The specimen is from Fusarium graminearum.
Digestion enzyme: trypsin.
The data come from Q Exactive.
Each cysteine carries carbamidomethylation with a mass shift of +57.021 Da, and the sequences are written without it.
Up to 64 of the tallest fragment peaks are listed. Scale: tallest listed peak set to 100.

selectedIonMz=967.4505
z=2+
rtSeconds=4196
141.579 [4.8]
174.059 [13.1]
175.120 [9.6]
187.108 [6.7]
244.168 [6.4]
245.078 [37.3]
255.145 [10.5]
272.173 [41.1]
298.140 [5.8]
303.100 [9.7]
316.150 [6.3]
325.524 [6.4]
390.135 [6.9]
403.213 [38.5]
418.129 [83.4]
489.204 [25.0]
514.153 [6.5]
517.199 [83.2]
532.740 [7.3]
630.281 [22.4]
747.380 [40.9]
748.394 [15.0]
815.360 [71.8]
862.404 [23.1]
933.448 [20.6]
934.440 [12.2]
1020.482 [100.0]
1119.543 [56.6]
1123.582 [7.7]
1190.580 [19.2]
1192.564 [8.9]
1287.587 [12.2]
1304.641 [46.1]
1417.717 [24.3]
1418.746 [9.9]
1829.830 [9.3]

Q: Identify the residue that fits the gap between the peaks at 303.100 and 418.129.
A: The observed gap, 115.029, agrees with the residue mass of aspartate (D), 115.027.

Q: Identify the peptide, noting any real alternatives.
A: [Acetyl]-MEDVLNAVSADGSSIMPR
Estimated confidence: almost certain

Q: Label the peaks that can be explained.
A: {"y(10)": 1020.482, "b(3)": 418.129, "b(4)": 517.199, "b(7)": 815.360, "y(11)": 1119.543, "y(13)": 1304.641, "y(2)": 272.173, "y(7)": 747.380, "y(3)": 403.213, "ED internal": 245.078, "a(4)": 489.204, "y(14)": 1417.717, "y(8)": 862.404, "b(5)": 630.281, "y(9)": 933.448, "y(12)": 1190.580, "b(1)": 174.059, "y(13)-NH3": 1287.587, "y(2)-NH3": 255.145, "b(2)": 303.100, "y(1)": 175.120, "a(3)": 390.135, "VS internal": 187.108}

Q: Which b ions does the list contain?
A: b1, b2, b3, b4, b5 and b7.

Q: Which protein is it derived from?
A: Eukaryotic translation initiation factor 3 subunit E (FG06073.1, I1RPU3, Gibberella zeae), residues 1 to 18.

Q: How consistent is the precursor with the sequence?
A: Referenced to the computed m/z of 967.4533, the error is -2.9 ppm.

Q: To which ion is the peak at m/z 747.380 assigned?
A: The m/z 747.380 peak is y(7), meaning the last 7 residues (GSSIMPR), charge 1+.